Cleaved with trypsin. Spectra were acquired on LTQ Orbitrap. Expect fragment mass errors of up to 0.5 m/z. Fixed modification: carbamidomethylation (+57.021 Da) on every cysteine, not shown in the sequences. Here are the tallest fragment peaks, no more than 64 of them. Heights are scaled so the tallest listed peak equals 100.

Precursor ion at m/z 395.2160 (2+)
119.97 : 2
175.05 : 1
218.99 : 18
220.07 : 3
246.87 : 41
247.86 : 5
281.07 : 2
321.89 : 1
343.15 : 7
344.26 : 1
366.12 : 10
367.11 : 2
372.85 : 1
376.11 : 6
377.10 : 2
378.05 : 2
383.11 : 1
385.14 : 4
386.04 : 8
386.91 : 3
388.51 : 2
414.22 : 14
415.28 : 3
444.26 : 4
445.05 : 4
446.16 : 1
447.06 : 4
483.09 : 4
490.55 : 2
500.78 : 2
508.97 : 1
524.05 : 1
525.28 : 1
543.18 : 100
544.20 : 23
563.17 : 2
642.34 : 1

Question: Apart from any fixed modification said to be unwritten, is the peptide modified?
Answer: No, there is none to report.

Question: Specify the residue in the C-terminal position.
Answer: Residue: arginine (R).

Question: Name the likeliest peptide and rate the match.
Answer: FVEAPAR (very high)

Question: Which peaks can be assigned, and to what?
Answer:
mz,ion
343.15,y3
414.22,y4
543.18,y5
376.11,b3
447.06,b4
218.99,a2
377.10,b3 M+1
415.28,y4 M+1

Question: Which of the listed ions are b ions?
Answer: b3 and b4.

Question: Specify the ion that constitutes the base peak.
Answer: mz=543.18; ion=y5; description=the last 5 residues (EAPAR), charge 1+

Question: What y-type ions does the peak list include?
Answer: y3, y4 and y5.